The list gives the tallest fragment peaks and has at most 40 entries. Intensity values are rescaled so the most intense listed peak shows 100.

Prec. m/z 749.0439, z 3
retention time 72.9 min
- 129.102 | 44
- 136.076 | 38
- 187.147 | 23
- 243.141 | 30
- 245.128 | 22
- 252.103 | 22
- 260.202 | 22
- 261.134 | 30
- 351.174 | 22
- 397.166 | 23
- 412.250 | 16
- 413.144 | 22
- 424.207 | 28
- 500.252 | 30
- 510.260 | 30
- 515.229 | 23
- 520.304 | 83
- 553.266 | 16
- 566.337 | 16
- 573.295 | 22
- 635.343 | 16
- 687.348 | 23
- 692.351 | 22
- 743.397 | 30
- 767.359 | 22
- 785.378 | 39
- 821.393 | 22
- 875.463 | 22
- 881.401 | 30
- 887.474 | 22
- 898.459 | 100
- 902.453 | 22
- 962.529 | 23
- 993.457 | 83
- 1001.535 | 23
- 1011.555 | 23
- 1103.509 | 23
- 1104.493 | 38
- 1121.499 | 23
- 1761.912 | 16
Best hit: IIIEEGNEILQGDEGDPYLK (0.90)
Monoisotopic mass: 2244.1162 Da | Precursor mass error: -2.8 ppm | Explained intensity: 45% | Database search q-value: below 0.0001 | Order not shown by the fragments: I1-E8, G12-D13, P17-Y18, L19-K20
Ion assignments:
129.102 y1-H2O
136.076 Y immonium
260.202 y2
520.304 y4
635.343 y5
692.351 y6
821.393 y7
898.459 b8
993.457 y9
1011.555 b9
1103.509 y10-H2O
1104.493 y10-NH3
1121.499 y10

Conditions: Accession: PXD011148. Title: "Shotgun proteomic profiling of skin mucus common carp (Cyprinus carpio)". Source organism: Cyprinus carpio. Experimental condition: material: skin mucus; treatment: non-exposed control; group: non-exposed control. Protease: trypsin. The instrument was TripleTOF 5600.